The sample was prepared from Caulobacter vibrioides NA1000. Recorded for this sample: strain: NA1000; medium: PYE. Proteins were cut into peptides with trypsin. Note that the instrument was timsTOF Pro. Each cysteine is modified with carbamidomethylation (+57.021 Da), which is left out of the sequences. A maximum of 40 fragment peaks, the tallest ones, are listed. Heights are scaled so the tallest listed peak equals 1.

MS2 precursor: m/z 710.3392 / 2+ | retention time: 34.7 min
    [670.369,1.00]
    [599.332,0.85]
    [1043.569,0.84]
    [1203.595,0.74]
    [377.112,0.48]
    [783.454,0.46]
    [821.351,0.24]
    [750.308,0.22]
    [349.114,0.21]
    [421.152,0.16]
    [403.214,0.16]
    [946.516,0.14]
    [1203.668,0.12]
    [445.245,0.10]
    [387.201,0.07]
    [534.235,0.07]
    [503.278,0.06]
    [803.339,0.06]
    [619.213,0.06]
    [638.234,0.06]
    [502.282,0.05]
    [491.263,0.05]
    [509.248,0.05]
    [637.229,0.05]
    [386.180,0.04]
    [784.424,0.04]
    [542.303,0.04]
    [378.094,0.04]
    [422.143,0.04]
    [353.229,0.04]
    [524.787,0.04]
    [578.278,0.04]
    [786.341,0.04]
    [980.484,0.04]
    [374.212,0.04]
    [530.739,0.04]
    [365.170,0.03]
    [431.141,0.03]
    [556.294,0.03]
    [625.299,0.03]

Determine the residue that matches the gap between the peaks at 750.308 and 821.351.
That is a gap of 71.043, so it matches alanine (A) (residue mass 71.037).

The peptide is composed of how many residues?
12 residues.

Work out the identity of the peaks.
y3 (403.214) | y4 (502.282) | y5 (599.332) | y6 (670.369) | y7 (783.454) | y8 (946.516) | y9 (1043.569) | y10 (1203.595) | b3 (377.112) | b5 (637.229) | b6 (750.308) | b7 (821.351) | b5-H2O (619.213) | b7-H2O (803.339) | a3 (349.114) | internal CPY (421.152) | internal PYLA (445.245) | internal CPYL (534.235)

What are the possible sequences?
  TDCPYLAPVPMR (confidence 0.99)

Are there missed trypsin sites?
None were missed.